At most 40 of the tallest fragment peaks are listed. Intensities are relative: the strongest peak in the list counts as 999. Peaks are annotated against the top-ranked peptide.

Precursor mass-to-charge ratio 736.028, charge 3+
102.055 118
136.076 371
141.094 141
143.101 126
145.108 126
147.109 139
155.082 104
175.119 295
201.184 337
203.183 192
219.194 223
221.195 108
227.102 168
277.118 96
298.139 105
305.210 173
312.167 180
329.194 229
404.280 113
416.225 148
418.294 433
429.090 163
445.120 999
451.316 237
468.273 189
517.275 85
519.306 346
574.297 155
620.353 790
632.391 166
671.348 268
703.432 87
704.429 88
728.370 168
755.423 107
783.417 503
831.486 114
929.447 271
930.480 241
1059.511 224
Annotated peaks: 175.119 [y_1 +R], 329.194 [y_3 +PG], 416.225 [y_4 +S], 517.275 [y_5 +T], 574.297 [y_6 +G], 671.348 [y_7 +P], 728.370 [y_8 +G], 929.447 [y_11 +GGS], 418.294 [b_1 +[iTRAQ8plex]-I], 620.353 [b_3 +SD], 783.417 [b_4 +Y], 930.480 [b_5 +F], 1059.511 [b_6 +E], 312.167 [y_3-NH3], 755.423 [a_4], 155.082 [internal GP], 277.118 [internal FE], 102.055 [imm E], 136.076 [imm Y], 305.210 [intact tag]
Likeliest peptide: [iTRAQ8plex]-ISDYFEFAGGSGPGTSPGR [99%]
Theoretical neutral mass: 2205.0645 Da | Cleavages seen: 13 of 18 | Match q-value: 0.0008 | Measured neutral mass: 2205.062 Da | Stretches of unproven order: S2-D3, F7-A8, G9-S11, P17-G18

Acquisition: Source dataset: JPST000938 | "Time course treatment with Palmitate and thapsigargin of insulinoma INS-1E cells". Sample organism: Rattus rattus. Protease: trypsin. Fragmentation was carried out by HCD, with LTQ Orbitrap Velos as the instrument.